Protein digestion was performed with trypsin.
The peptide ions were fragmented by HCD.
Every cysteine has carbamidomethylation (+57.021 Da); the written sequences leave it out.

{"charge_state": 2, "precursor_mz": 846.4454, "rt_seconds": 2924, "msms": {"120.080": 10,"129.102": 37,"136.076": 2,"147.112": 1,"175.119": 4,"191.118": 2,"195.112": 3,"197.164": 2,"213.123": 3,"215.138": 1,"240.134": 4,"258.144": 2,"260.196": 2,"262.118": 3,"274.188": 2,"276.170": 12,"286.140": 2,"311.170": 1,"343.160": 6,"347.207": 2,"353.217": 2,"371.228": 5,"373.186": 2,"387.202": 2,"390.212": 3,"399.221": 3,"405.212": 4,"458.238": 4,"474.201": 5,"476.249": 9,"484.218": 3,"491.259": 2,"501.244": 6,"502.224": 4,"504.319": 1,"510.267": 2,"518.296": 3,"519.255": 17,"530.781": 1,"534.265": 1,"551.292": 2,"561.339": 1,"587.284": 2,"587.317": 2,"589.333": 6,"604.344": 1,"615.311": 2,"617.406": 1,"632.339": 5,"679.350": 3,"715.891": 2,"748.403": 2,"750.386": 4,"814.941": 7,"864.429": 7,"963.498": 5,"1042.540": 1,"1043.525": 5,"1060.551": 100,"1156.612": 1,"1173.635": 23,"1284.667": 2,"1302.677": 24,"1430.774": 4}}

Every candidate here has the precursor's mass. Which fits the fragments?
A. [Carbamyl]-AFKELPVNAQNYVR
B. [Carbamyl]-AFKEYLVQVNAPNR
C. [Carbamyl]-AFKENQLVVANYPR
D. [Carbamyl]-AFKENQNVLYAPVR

A
Count of matched b and y ions: 18 for A, 9 for B, 9 for C and 10 for D.

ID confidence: 0.99
Labelled peaks: immonium F at 120.080 | immonium Y at 136.076 | y1 at 175.119 | int KE-H2O at 240.134 | int KE at 258.144 | b2 at 262.118 | y2 at 274.188 | int FK at 276.170 | int PVN at 311.170 | int KEL-H2O at 353.217 | int KEL at 371.228 | b3-NH3 at 373.186 | int FKE-H2O at 387.202 | b3 at 390.212 | int FKE at 405.212 | a4 at 491.259 | b4-H2O at 501.244 | b4-NH3 at 502.224 | int PVNAQ at 510.267 | int FKEL at 518.296 | b4 at 519.255 | y9^2+ at 530.781 | y4-NH3 at 534.265 | y4 at 551.292 | y10^2+ at 587.317 | a5 at 604.344 | b5-NH3 at 615.311 | b5 at 632.339 | y5 at 679.350 | y12^2+ at 715.891 | y6 at 750.386 | y7 at 864.429 | y8 at 963.498 | y9-NH3 at 1043.525 | y9 at 1060.551 | y10-NH3 at 1156.612 | y10 at 1173.635 | y11-H2O at 1284.667 | y11 at 1302.677 | y12 at 1430.774